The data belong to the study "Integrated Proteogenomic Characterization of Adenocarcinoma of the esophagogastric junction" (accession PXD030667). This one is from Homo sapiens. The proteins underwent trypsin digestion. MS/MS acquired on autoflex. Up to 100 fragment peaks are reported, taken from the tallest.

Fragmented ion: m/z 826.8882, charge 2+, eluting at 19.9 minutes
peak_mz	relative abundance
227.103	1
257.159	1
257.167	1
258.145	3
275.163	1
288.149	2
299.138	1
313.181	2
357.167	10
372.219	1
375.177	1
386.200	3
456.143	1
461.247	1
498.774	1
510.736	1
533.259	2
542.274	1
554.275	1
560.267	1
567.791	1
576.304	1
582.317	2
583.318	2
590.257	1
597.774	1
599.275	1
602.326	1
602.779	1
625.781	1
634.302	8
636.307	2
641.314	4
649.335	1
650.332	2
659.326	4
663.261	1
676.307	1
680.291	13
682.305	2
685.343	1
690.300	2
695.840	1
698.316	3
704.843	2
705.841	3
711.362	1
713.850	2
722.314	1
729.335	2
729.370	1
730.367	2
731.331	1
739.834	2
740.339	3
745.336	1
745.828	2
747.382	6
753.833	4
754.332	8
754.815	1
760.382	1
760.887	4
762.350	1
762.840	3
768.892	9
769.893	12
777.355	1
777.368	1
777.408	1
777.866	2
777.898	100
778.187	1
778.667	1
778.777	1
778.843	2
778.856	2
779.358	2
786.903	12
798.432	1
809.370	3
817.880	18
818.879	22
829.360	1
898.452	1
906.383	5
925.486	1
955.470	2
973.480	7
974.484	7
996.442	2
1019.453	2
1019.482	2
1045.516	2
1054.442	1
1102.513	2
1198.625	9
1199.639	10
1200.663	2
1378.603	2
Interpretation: RMS(ph)PKPELTEEQK
Confidence: 0.99
Share of listed intensity explained: 56%; Bond coverage: 9 of 12; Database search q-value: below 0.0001; Taxon: Homo sapiens; Precursor neutral mass: 1651.762 Da; Residues the ladder does not order: R1-M2, P4-K5
Peaks accounted for:
ion	m/z
int(PE)	227.103
y2-H2O	257.159
y2-NH3	258.145
b2	288.149
b3-H3PO4	357.167
y3-H2O	386.200
b8-H3PO4 2+	461.247
y4	533.259
b10-H3PO4 2+	576.304
b5-H3PO4	582.317
y5	634.302
b5-NH3	663.261
b5	680.291
b12-H3PO4 2+	704.843
y6-H2O	729.370
y6-NH3	730.367
y12-H2O 2+	739.834
y12-H2O 2+ 13C	740.339
y6	747.382
b12 2+	753.833
b6	777.355
precursor-H3PO4 2+	777.898
precursor-H2O 2+	817.880
b7	906.383
y8-H2O	955.470
y8	973.480
y8 13C	974.484
b8	1019.482
b9-H2O	1102.513
y10	1198.625
b11	1378.603